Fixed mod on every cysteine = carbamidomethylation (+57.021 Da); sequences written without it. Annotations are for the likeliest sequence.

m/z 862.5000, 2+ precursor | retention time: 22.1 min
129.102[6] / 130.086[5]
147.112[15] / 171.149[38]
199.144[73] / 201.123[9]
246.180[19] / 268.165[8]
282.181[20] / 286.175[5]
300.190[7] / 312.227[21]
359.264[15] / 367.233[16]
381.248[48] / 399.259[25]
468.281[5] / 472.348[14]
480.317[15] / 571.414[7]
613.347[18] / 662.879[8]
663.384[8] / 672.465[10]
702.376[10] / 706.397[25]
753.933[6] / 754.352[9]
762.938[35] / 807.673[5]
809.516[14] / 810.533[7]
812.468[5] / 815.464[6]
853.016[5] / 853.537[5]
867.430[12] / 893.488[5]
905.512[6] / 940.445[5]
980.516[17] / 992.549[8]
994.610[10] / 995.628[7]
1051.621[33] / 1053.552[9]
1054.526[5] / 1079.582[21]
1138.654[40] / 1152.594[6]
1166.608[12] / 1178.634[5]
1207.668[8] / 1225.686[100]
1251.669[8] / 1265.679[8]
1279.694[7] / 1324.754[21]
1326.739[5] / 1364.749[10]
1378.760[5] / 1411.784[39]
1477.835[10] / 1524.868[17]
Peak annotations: y1 +K = 147.112; y2 +V = 246.180; y3 +L = 359.264; y4 +L = 472.348; y5 +V = 571.414; y6 +T = 672.465; y7 +H = 809.516; y9 +GQ = 994.610; y10 +G = 1051.621; y11 +S = 1138.654; y12 +S = 1225.686; y12^2 = 613.347; y13 +V = 1324.754; y13^2 = 662.879; y14 +S = 1411.784; y14^2 = 706.397; y15 +L = 1524.868; y15^2 = 762.938; y16^2 +V = 812.468; b2 +VV = 199.144; b3 +L = 312.227; b4 +S = 399.259; b12 = 1152.594; b13 +V = 1251.669; b14 +L = 1364.749; b15 +L = 1477.835; y1-H2O = 129.102; y1-NH3 = 130.086; y12-H2O = 1207.668; y15-H2O^2 = 753.933; b4-H2O = 381.248; b5-H2O = 480.317; a2 = 171.149; internal LS = 201.123; internal VLS-H2O = 282.181; internal VLS = 300.190; y13^2 iso1 = 663.384
Sequence: VVLSVSSGGQHTVLLVK picked at isotope +1
Match probability: 90%
Theoretical neutral mass: 1722.0040 Da
Bonds covered: 15 of 16
Protein match: Regulator of chromosome condensation (RCC1, P18754)
Measured neutral mass: 1722.985 Da (M+1 peak)

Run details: Sample: Homo sapiens. The sample: run type: fraction series; strain: HEK293; material: cells; fraction: 23. The digesting enzyme was trypsin. Fragmentation used: HCD.